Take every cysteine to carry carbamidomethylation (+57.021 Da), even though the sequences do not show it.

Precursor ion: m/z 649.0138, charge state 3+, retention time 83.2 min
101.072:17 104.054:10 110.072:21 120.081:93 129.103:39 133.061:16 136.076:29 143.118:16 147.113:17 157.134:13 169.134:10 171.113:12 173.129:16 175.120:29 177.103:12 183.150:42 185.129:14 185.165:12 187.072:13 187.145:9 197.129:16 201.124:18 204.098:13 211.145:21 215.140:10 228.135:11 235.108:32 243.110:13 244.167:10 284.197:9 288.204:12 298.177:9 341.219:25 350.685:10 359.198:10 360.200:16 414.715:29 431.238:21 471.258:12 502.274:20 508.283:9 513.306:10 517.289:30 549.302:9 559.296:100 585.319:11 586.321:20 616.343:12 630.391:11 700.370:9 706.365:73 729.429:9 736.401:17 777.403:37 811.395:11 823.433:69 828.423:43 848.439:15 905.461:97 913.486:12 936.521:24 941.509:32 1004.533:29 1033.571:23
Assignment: KENTLNQLVGAAFGAAGQR
Match probability: 99%
Modified residues: none | Elemental formula: C83H137N27O27 | Calculated mass: 1944.0177 Da | Error: +0.9 ppm | Explained intensity: 55% | From protein: Methylmalonate-semialdehyde/malonate-semialdehyde dehydrogenase [acylating], mitochondrial (ALDH6A1, Q02252) | Residues: 298-316 | Organism: Homo sapiens | Precursor neutral mass: 1944.020 Da
Marked peaks:
immonium Q: 101.072
immonium F: 120.081
y1: 175.120
int. TL-CO: 187.145
int. TL-H2O: 197.129
int. TL: 215.140
int. LN: 228.135
int. NQ: 243.110
int. QLV: 341.219
b6++: 350.685
y3: 360.200
b7++: 414.715
y4: 431.238
b8++: 471.258
y5: 502.274
b10++: 549.302
y6: 559.296
b5: 586.321
b6: 700.370
y7: 706.365
y8: 777.403
b7-NH3: 811.395
b7: 828.423
y9: 848.439
y10: 905.461
b8: 941.509
y11: 1004.533

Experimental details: The sample was sourced from Homo sapiens. Sample details: material: bladder tissue; method: LC-MS/MS, Q Exactive HF. Spectra were acquired by HCD fragmentation.